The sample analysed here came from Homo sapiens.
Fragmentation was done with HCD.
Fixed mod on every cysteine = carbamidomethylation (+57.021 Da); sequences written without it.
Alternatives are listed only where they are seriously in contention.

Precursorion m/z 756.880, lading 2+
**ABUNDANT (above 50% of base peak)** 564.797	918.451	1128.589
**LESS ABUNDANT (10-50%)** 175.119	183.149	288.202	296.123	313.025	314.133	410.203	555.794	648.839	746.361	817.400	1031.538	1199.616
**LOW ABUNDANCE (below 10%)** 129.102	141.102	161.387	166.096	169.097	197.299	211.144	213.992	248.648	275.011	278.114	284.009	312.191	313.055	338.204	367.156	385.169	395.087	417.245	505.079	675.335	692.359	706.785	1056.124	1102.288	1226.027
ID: (+42.01)-SSPAPLTAAEEELR
Confidence: 99%
Molecular formula: C64H105N17O25
Monoisotopic mass: 1511.7468 Da
Intensity explained: 81%
From protein: Twinfilin-1 (TWF1, Q12792)
Organism: Homo sapiens
Precursor neutral mass: 1511.745 Da
Stretches of unproven order: none
Matched peaks: {"141.10": "int. PA-CO", "169.10": "int. PA", "175.12": "y1", "183.15": "int. PL-CO", "211.14": "int. PL", "288.20": "y2", "296.12": "b3-H2O", "312.19": "int. PLT", "314.13": "b3", "367.16": "b4-H2O", "385.17": "b4", "417.25": "y3", "555.79": "y10-H2O^2+", "564.80": "y10^2+", "648.84": "y12^2+", "675.34": "y5", "692.36": "y13^2+", "746.36": "y6", "817.40": "y7", "918.45": "y8", "1031.54": "y9", "1128.59": "y10", "1199.62": "y11"}